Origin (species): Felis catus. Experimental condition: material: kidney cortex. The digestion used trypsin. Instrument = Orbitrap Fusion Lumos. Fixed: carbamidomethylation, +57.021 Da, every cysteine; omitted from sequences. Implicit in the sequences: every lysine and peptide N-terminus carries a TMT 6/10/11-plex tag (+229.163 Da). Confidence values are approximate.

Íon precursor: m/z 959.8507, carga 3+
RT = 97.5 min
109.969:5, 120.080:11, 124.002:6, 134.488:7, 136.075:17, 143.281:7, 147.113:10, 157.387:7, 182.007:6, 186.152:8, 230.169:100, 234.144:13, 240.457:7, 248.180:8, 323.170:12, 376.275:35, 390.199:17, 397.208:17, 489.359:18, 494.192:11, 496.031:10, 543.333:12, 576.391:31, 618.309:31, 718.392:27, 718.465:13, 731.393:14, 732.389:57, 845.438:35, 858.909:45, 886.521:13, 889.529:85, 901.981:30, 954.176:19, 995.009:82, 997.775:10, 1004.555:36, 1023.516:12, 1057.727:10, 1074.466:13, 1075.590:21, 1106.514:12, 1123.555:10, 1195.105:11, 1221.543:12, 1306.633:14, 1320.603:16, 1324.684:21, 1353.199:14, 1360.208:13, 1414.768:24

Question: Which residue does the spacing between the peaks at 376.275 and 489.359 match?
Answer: A difference of 113.084 is observed; it matches leucine or isoleucine (L/I), residue mass 113.084.

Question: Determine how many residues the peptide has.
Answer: Peptide length = 20 residues.

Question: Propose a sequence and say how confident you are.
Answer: CVEISCQKPEIAN[Deamidated]GNAASLK
Est. probability: 99%

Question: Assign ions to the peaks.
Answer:
  230.169 whole tag
  376.275 y1
  390.199 b1
  489.359 y2
  576.391 y3
  618.309 b3
  718.465 y5
  731.393 b4
  732.389 b8^2
  845.438 b10^2
  886.521 y13^2
  889.529 y7
  901.981 b11^2
  954.176 p-17^3
  995.009 b13^2
  1004.555 y8
  1023.516 b14^2
  1075.590 y9
  1106.514 b7
  1195.105 b18^2
  1414.768 y12

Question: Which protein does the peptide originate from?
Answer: Sushi domain-containing protein (CFH, A0ABI7ZF47), residues 205 to 224.

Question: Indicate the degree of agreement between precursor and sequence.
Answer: The calculated m/z equals 959.8521; accordingly, the error equals -1.5 ppm.

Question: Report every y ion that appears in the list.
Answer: y1, y2, y3, y5, y7, y8, y9, y12 and y13.